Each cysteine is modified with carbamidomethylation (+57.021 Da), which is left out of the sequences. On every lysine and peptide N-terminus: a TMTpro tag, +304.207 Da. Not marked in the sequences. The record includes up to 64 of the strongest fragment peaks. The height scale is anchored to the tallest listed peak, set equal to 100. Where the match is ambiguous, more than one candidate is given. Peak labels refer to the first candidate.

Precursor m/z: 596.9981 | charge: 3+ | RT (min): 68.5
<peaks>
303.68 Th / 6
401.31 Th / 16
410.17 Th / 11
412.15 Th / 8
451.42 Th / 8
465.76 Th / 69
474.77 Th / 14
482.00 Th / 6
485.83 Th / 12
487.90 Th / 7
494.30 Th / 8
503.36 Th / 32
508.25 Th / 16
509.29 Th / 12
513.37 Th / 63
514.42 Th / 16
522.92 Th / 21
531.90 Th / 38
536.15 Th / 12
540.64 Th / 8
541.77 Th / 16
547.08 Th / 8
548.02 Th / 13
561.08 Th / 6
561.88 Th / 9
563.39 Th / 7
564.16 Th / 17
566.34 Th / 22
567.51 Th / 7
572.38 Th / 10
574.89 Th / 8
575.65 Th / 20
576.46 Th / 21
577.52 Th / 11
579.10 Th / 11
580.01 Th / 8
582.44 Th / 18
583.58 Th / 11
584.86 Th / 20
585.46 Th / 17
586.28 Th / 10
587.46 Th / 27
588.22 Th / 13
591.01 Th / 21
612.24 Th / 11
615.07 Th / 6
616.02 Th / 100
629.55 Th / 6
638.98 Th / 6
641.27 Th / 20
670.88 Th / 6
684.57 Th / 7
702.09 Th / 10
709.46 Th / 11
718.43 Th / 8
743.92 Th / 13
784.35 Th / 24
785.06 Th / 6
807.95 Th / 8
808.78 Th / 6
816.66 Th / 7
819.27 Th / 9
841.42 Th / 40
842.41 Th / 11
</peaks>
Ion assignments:
513.37  y4
612.24  y5 +V
784.35  y7 +GS(fo)
841.42  y8 +G
485.83  y9^2 +E
718.43  b5
474.77  b7^2 +TE
503.36  b8^2 +G
531.90  b9^2 +G
638.98  b11^2 +S(fo)V
807.95  b14^2 +PQI
465.76  b7-18^2
494.30  b8-18^2
514.42  y4 iso1
842.41  y8 iso1
First choice: AIASATEGGS(fo)VPQIR 90%
PTMs: formylation on S10
Theoretical neutral mass: 1787.9702 Da
Mass error: +1.3 ppm
Matched intensity: 35%
Backbone bonds with an ion: 8 of 14
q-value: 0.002
From protein: Apoptosis-inducing factor 1, mitochondrial (Aifm1, Q9Z0X1)
Protein's organism: Mus musculus
Measured neutral mass: 1787.972 Da

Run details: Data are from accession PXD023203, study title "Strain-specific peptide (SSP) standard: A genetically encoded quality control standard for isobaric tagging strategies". organism=Mus musculus. Recorded for this sample: material: liver; mixed channels: liver from 8 mouse strains (129S1/SvImJ, A/J, C57BL/6J, CAST/EiJ, NOD/ShiLtJ, NZO/HlLtJ, PWK/PhJ, WSB/EiJ). The peptides come from proteins digested with trypsin. Precursors were fragmented using CID; instrument: Orbitrap Eclipse. Fragment tolerance: 0.5 m/z.